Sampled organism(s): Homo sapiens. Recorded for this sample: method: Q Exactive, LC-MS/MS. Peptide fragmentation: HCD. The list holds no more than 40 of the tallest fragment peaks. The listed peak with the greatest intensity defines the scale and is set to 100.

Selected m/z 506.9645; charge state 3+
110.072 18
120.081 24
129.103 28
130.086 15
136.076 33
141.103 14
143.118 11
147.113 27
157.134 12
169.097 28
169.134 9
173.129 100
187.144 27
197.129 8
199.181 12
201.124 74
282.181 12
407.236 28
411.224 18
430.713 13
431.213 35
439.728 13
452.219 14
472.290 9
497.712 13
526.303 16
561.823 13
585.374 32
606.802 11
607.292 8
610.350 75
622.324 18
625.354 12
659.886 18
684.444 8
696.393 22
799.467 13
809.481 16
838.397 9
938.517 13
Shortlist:
  SIVPALEIANAHRK [near certain]
PTMs: none
Formula: C67H115N21O19
Calculated monoisotopic mass: 1517.8678 Da
Intensity explained: 64%
Bond coverage: 9 of 13
Source protein: 60 kDa heat shock protein, mitochondrial (HSPD1, P10809)
Residues: 256-269
Observed mass: 1517.872 Da
What each peak is:
173.13 a(2)+
610.35 y(11)++
201.12 b(2)+
407.24 y(11)+++
169.10 internal-PA
129.10 y(1)-H2O+
147.11 y(1)+
696.39 y(6)+
659.89 y(12)++
411.22 internal-PALE
110.07 imm. H
526.30 y(9)++
809.48 y(7)+
130.09 y(1)-NH3+
141.10 internal-PA-CO
938.52 y(8)+
561.82 y(10)++
625.35 y(5)+
282.18 b(3)-H2O+
169.13 internal-VP-CO
197.13 internal-VP